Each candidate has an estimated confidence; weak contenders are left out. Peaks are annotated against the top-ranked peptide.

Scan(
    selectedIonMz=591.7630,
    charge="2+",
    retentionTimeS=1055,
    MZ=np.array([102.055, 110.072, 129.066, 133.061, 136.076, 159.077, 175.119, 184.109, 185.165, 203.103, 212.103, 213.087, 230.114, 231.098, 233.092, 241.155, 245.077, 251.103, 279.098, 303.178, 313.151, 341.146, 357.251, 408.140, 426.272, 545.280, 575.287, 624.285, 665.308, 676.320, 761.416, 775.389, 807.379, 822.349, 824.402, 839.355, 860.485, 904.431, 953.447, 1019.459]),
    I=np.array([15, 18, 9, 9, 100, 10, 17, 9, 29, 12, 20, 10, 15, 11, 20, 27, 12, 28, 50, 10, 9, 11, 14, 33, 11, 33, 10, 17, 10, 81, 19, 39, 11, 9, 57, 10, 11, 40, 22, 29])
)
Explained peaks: Imm-E = 102.06, Imm-Y = 136.08, y1+ = 175.12, DE internal = 245.08, a2+ = 251.10, b2+ = 279.10, y2+ = 303.18, b3+ = 408.14, y4+ = 545.28, y5+ = 676.32, y6+ = 775.39, y7+ = 904.43, y8+ = 1019.46
Putative IDs: {"YDEVMNQQR": 0.99}
Modifications: none
Chemical formula: C48H75N15O18S
Precursor error: -1.8 ppm
Matched intensity: 54%
Cleavages seen: 7 of 8
Protein's organism: Mycobacterium tuberculosis

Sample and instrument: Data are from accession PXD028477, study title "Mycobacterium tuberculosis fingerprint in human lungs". Species in the dataset: Homo sapiens and Mycobacterium tuberculosis H37Rv. Digest: trypsin. The mass spectrometer used for acquisition was Q Exactive HF-X.